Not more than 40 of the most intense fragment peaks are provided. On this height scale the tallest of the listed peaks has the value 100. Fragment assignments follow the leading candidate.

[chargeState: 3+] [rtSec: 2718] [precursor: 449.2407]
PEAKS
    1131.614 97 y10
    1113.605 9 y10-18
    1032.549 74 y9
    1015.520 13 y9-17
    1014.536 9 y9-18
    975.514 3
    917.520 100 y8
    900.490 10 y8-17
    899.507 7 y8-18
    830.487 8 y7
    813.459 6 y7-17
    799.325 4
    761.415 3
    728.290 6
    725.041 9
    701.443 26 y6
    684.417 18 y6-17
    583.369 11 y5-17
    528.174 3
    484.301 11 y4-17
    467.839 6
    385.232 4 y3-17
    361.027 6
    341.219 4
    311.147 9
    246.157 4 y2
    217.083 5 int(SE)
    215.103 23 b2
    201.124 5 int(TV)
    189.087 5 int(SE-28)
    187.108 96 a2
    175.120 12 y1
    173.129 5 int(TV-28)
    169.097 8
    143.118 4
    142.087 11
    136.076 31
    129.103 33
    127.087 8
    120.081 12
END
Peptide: DVVDSETVVRAR
Posterior probability: 0.99
Lower-ranked matches: -
Modifications: none
Calculated mass: 1344.6997 Da
Mass error: +0.4 ppm
Protein: Epithelial splicing regulatory protein 2 (ESRP2, Q9H6T0)
Residues: 251-262
Precursor neutral mass: 1344.700 Da

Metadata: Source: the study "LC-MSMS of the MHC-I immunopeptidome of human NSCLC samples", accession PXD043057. The material is from Homo sapiens. The sample: material: lung tumor tissue; clinical group: non-small cell lung carcinoma; extract: MHC class I immunoprecipitation (W6/32), eluted peptides. Take into account that no protease digestion was applied to these peptides. The instrument in this experiment was orbitrap.